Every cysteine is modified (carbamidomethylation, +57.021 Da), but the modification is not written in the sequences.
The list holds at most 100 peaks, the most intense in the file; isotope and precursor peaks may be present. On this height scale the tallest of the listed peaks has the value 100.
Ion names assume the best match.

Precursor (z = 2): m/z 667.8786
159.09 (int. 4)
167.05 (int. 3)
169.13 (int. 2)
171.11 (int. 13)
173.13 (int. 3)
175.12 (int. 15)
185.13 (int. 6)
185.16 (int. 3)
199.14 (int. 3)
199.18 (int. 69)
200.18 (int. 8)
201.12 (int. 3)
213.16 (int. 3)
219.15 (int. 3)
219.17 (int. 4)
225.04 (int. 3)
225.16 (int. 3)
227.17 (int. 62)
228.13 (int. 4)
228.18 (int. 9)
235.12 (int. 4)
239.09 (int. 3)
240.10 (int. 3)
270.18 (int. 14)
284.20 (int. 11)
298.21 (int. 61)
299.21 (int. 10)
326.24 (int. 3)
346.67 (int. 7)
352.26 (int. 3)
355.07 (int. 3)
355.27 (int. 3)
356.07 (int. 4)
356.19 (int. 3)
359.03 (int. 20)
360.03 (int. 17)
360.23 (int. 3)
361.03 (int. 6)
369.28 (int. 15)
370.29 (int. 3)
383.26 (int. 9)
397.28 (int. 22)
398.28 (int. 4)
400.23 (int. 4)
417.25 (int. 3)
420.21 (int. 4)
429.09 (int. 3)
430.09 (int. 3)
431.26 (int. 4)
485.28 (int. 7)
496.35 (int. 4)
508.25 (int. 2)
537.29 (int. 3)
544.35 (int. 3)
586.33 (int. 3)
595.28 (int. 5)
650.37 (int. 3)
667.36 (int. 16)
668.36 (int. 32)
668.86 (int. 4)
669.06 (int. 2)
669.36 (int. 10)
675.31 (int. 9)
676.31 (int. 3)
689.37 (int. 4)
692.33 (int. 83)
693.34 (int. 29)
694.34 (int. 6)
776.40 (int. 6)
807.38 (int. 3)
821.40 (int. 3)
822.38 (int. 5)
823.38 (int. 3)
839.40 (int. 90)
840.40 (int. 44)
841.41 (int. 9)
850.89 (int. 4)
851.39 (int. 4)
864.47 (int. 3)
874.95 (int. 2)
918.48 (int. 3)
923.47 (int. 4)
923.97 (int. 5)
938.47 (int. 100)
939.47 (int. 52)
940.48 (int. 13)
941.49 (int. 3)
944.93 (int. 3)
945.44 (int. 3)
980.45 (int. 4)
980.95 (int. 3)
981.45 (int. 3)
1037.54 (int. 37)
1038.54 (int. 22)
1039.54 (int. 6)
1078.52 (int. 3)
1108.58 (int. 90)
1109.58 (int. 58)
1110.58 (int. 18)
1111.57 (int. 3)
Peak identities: [(175.12, "y1 +R"), (508.25, "y4 +FGE"), (595.28, "y5 +S"), (692.33, "y6 +P"), (346.67, "y6++"), (839.40, "y7 +F"), (420.21, "y7++"), (938.47, "y8 +V"), (1037.54, "y9 +V"), (1108.58, "y10 +A"), (227.17, "b2 +LI"), (298.21, "b3 +A"), (397.28, "b4 +V"), (496.35, "b5 +V"), (675.31, "y6-NH3"), (821.40, "y7-H2O"), (199.18, "a2"), (369.28, "a4"), (171.11, "int. AV"), (185.13, "int. IA"), (199.14, "int. VV"), (270.18, "int. AVV"), (284.20, "int. IAV"), (383.26, "int. IAVV"), (417.25, "int. AVVF"), (200.18, "a2 M+1"), (228.18, "b2 M+1"), (299.21, "b3 M+1"), (370.29, "a4 M+1"), (398.28, "b4 M+1"), (676.31, "y6-NH3 M+1"), (693.34, "y6 M+1"), (694.34, "y6 M+2"), (840.40, "y7 M+1"), (841.41, "y7 M+2"), (939.47, "y8 M+1"), (940.48, "y8 M+2"), (941.49, "y8 M+3"), (1038.54, "y9 M+1"), (1039.54, "y9 M+2"), (1109.58, "y10 M+1"), (1110.58, "y10 M+2"), (1111.57, "y10 M+3")]
Top hit: LIAVVFPSFGER
Reliability: near certain
Alternatives: -
PTMs: none; Chemical formula: C64H99N15O16; Share of listed intensity explained: 79%; Bonds covered: 8 of 11; Observed mass: 1333.743 Da

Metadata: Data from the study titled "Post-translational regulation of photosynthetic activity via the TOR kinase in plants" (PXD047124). Species sampled: Nicotiana benthamiana. The protease used was trypsin. The spectra come from Q Exactive, and fragmentation was by HCD.